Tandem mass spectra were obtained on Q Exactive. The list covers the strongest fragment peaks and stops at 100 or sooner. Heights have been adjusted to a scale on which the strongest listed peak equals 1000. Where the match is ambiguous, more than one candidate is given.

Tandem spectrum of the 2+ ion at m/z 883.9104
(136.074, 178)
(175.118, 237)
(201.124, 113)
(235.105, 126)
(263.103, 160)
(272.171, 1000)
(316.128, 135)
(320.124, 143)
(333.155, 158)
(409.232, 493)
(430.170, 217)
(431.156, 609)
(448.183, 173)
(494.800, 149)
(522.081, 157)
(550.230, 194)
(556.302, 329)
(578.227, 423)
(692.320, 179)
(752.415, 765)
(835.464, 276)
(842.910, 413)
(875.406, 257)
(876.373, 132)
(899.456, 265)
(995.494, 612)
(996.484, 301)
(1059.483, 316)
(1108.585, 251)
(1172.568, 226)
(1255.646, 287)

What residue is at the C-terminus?
Arginine (R)

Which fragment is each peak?
y1 at 175.118, y2 at 272.171, y3 at 409.232, y4 at 556.302, y6 at 752.415, y7 at 899.456, y8 at 1059.483, y9 at 1172.568, b3 at 333.155, b4 at 448.183, y7-CH4SO at 835.464, y8-CH4SO at 995.494, y9-CH4SO at 1108.585, y10-CH4SO at 1255.646, b3-NH3 at 316.128, b4-H2O at 430.170, b4-NH3 at 431.156, b5-NH3 at 578.227, precursor-NH3++ at 875.406, int. FD-CO at 235.105, int. FD at 263.103, int. GFD at 320.124, y8-CH4SO iso1 at 996.484

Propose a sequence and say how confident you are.
* QGFDFLC(cam)M(ox)PVFHPR, probability 99%

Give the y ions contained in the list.
y1, y2, y3, y4, y6, y7, y8 and y9.